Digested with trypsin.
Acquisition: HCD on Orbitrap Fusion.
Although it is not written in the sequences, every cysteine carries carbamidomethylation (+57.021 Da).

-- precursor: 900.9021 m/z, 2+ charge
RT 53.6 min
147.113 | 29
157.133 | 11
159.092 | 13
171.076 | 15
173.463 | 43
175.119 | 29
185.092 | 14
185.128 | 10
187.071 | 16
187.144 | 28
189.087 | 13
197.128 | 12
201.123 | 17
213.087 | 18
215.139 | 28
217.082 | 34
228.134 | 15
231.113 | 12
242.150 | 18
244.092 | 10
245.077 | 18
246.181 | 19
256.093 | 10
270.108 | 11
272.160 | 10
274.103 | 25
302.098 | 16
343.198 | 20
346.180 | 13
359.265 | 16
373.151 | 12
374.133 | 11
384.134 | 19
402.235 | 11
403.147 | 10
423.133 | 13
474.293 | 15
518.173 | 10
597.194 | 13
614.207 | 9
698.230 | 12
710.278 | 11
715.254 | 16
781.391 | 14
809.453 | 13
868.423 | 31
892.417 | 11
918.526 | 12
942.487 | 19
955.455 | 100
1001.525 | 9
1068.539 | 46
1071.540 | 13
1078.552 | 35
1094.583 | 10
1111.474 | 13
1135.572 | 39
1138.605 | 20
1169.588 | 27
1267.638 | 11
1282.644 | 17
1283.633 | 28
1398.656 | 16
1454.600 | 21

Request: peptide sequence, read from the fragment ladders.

The neutral mass is 1799.790 Da for the 2+ precursor at m/z 900.9021.

Reading the y ions from the C-terminus, with water plus a proton (19.018) as the start:
y1 147.113: +128.095 = K
y2 246.181: +99.068 = V
y3 359.265: +113.084 = L/I
y4 474.293: +115.028 = D
y6 781.391: +307.098 = a gap consistent with C(+57.02) + F
y7 868.423: +87.032 = S
y8 955.455: +87.032 = S
y9 1068.539: +113.084 = L/I
y10 1169.588: +101.049 = T
y11 1283.633: +114.045 = N
y12 1398.656: +115.023 = D
Last y -> MH+ (whole peptide): 402.14 = an unread stretch

The b series is read from the N-terminus and starts from a proton (1.007):
b2 217.082: +216.075 = a gap consistent with D + T, or E + S
b3 274.103: +57.021 = G
b4 403.147: +129.044 = E
b5 518.173: +115.026 = D

Putting the steps together: [216.075]GEDNTLSS[307.098]DLVK. This is not a full sequence. Mass does not tell L from I, so L stands for either.

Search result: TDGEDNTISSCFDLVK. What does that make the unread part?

The gap of 216.075 is TD, calculated 216.075.
The gap of 307.098 is C[+57.0215]F, calculated 307.099.
Calculated mass 1799.788 Da; observed 1799.790 Da.

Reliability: 0.99
Peak labels:
955.455 → y8
1068.539 → y9
217.082 → b2
868.423 → y7
147.113 → y1
1283.633 → y11
1169.588 → y10
274.103 → b3
246.181 → y2
715.254 → b7-H2O
359.265 → y3
302.098 → internal-DGE
1398.656 → y12
474.293 → y4
781.391 → y6
423.133 → internal-CFD
189.087 → a2
518.173 → b5
256.093 → b3-H2O
403.147 → b4
614.207 → b6-H2O